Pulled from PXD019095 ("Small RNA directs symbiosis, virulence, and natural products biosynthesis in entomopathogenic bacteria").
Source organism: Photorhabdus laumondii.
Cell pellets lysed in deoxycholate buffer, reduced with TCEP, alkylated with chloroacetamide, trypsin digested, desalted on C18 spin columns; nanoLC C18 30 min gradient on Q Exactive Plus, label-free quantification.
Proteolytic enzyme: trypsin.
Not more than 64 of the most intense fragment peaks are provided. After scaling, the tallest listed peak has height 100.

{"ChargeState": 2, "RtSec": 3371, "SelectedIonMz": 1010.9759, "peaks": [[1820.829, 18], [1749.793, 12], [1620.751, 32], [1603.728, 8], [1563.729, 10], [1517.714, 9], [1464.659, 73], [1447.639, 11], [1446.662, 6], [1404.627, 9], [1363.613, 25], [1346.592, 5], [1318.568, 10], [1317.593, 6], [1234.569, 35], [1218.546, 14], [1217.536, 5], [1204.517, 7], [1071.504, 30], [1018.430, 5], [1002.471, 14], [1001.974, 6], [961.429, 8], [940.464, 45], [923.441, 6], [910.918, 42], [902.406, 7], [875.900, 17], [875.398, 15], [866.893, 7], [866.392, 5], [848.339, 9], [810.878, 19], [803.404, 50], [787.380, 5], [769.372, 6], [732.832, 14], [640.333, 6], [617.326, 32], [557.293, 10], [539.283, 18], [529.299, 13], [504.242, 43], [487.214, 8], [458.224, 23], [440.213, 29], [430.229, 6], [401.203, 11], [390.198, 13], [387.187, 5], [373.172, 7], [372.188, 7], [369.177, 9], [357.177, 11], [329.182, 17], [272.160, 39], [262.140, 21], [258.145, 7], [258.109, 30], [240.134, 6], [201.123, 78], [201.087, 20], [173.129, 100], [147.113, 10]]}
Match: TVAEGVTEYMHWLNQDK
Estimated probability: 0.99
Other possibilities: nothing close
Modifications: none
Chemical formula: C89H133N23O29S
Calculated monoisotopic mass: 2019.9360 Da
Precursor mass error: +0.6 ppm
Explained intensity: 94%
Bonds covered: 15 of 16
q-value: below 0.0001
Species: Photorhabdus laumondii
Neutral mass: 2019.937 Da
Annotation: y1 147.113, a2 173.129, internal-AE 201.087, b2 201.123, internal-GVT-H2O 240.134, internal-AEG 258.109, internal-GVT 258.145, y2 262.140, b3 272.160, internal-VAEG 357.177, y3-H2O 372.188, y3-NH3 373.172, internal-EGVT 387.187, y3 390.198, b4 401.203, a5 430.229, b5-H2O 440.213, b5 458.224, y4-NH3 487.214, y4 504.242, a6 529.299, b6-H2O 539.283, b6 557.293, y5 617.326, b7-H2O 640.333, y11^2 732.832, b8-H2O 769.372, b8 787.380, y6 803.404, y13^2 810.878, y14-H2O^2 866.392, y14-NH3^2 866.893, y14^2 875.398, y14^2+i 875.900, y15-NH3^2 902.406, y15^2 910.918, y7-NH3 923.441, y7 940.464, parent-H2O^2 1001.974, parent-NH3^2 1002.471, y8 1071.504, y9-NH3 1217.536, b11 1218.546, y9 1234.569, y10-NH3 1346.592, y10 1363.613, b12 1404.627, y11-NH3 1447.639, y11 1464.659, b13 1517.714, y12 1563.729, y13-NH3 1603.728, y13 1620.751, y14 1749.793, y15 1820.829